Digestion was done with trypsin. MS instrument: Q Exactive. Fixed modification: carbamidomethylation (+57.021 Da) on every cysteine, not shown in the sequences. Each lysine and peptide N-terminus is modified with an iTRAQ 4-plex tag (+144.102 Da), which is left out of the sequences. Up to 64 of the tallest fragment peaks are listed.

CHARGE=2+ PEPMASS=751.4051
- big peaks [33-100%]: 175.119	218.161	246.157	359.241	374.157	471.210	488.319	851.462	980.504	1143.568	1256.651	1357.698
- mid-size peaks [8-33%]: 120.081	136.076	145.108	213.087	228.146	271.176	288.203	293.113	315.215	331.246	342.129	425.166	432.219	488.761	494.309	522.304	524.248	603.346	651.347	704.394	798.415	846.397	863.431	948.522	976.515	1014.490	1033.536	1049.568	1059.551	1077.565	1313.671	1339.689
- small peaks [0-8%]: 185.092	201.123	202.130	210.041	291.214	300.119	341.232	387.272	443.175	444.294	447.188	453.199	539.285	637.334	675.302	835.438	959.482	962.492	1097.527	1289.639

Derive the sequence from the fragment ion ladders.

Since the precursor at m/z 751.4051 has charge 2+, its neutral mass is 1500.796 Da.

y series, read from the C-terminus, beginning at water plus a proton (19.018):
y1 175.119: +156.101 = R
y2 288.203: +113.084 = L/I
y3 387.272: +99.069 = V
y4 488.319: +101.047 = T
y5 603.346: +115.027 = D
y6 704.394: +101.048 = T
y7 851.462: +147.068 = F
y8 980.504: +129.042 = E
y9 1143.568: +163.064 = Y
y10 1256.651: +113.083 = L/I
Gap from the last y ion to MH+: 245.15 = T with the terminal +144.10

From the N-terminus, the b series, with one proton (1.007) as its origin:
b1 246.157: +245.150 = T with the terminal +144.10
b2 359.241: +113.084 = L/I
b3 522.304: +163.063 = Y
b4 651.347: +129.043 = E
b5 798.415: +147.068 = F
b7 1014.490: +216.075 = possibly D + T, or E + S (order not shown)

The matching sequence is TIYEFTDTVIR, which has a calculated mass of 1500.795 Da. Telling L from I takes more than these masses.

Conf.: high, 99%
Peak labels:
- imm(F), 120.081
- imm(Y), 136.076
- intact tag, 145.108
- y1, 175.119
- int. TV, 201.123
- a1, 218.161
- b1, 246.157
- y2-NH3, 271.176
- y2, 288.203
- int. YE, 293.113
- a2, 331.246
- b2-H2O, 341.232
- b2, 359.241
- y3, 387.272
- y4, 488.319
- a3, 494.309
- b3, 522.304
- y5, 603.346
- b4, 651.347
- y6, 704.394
- b5, 798.415
- y7, 851.462
- y8-H2O, 962.492
- y8, 980.504
- b7, 1014.490
- b8-H2O, 1097.527
- y9, 1143.568
- y10, 1256.651